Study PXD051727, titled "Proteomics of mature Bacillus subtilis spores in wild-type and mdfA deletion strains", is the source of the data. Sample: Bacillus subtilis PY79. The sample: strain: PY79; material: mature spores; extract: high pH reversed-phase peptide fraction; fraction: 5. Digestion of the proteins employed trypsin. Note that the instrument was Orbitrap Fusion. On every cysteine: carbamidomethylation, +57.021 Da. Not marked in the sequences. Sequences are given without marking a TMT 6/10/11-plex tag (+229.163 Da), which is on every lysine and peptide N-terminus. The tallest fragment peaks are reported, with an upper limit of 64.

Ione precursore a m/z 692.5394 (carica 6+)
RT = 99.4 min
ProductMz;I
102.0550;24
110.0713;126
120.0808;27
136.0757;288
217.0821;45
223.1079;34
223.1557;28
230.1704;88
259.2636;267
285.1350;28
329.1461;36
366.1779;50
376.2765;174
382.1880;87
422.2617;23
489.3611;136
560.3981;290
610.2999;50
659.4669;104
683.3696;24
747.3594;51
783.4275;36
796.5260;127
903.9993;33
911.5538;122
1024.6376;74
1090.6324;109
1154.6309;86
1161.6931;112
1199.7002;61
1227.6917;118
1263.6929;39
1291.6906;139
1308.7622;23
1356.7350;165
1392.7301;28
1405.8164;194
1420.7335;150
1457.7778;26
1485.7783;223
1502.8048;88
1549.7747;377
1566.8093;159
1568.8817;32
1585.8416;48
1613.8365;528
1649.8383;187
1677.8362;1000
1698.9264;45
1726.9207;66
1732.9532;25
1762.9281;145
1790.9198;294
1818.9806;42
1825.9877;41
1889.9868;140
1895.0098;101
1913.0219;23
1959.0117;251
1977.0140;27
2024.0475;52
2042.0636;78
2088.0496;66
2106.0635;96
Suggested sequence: M[+15.9949]YQKEHEEQIVSEILSYYPFHIDHVALK
Probability: 99%
Precursor mass error: +1.8 ppm | Matched intensity: 86% | Backbone bonds with an ion: 21 of 27 | Protein match: Spore coat protein S (cotS, P46914) | Protein positions: 1-28 | Protein's organism: Bacillus subtilis
Labelled peaks:
* 1677.8362 = b9
* 1613.8365 = b9-CH4SO
* 1549.7747 = b8
* 1790.9198 = b10
* 560.3981 = y3
* 136.0757 = Imm-Y
* 1959.0117 = b12-H2O
* 1485.7783 = b8-CH4SO
* 1405.8164 = y10
* 1649.8383 = a9
* 376.2765 = y1
* 1356.7350 = y21-H2O²⁺
* 1420.7335 = b7
* 1762.9281 = a10
* 1889.9868 = b11
* 1291.6906 = b6
* 489.3611 = y2
* 796.5260 = y5
* 110.0713 = Imm-H
* 911.5538 = y6
* 1227.6917 = b6-CH4SO
* 1161.6931 = y8
* 1090.6324 = b5-CH4SO
* 659.4669 = y4
* 2106.0635 = b13
* 230.1704 = whole tag
* 382.1880 = int(PFH)
* 1154.6309 = b5
* 2042.0636 = b13-CH4SO
* 1024.6376 = y7
* 2088.0496 = b13-H2O
* 1726.9207 = b10-CH4SO
* 747.3594 = int(PFHIDH)
* 610.2999 = int(PFHID)
* 366.1779 = int(HID)
* 217.0821 = int(SE)
* 1818.9806 = y13
* 1825.9877 = b11-CH4SO
* 1263.6929 = a6
* 1568.8817 = y11
* 285.1350 = int(FH)
* 1392.7301 = a7
* 120.0808 = Imm-F
* 1977.0140 = b12
* 1732.9532 = y25-H2O²⁺
* 102.0550 = Imm-E
* 1308.7622 = y9
* 1913.0219 = b12-CH4SO